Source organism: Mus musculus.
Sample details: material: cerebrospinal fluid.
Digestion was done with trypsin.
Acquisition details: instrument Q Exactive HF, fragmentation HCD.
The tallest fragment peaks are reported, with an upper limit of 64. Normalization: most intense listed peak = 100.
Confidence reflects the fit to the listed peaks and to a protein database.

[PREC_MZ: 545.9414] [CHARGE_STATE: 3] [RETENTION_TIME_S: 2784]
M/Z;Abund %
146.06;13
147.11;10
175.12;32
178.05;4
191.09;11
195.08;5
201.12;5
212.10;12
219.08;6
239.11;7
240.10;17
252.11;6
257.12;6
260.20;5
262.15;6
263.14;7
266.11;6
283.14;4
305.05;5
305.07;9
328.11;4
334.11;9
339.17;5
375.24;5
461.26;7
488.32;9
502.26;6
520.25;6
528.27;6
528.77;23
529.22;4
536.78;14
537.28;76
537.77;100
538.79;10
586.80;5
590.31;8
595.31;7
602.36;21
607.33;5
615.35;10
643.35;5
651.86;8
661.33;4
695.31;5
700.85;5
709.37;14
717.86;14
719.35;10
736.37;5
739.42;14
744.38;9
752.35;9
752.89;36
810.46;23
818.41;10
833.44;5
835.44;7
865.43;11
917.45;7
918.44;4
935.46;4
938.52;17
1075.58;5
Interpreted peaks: y1 = 175.12, y2 = 262.15, y3 = 375.24, y4 = 488.32, y5 = 602.36, y6 = 739.42, y7 = 810.46, y8 = 938.52, y9 = 1075.58, y10++ = 595.31, y11++ = 651.86, y12++ = 709.37, y13++ = 752.89, y13+++ = 502.26, b2 = 219.08, b3 = 334.11, y10-NH3++ = 586.80, y11-NH3++ = 643.35, y12-NH3++ = 700.85, y13-NH3++ = 744.38, a2 = 191.09
Call: MSDLNHQAHNLLSR, secure, 99%
Mods: none | Elemental formula: C67H110N24O22S | Calculated mass: 1634.7947 Da | Precursor mass error: +4.7 ppm | Bond coverage: 13 of 13 | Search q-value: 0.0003 | Species: Mus musculus | Order taken from the database: none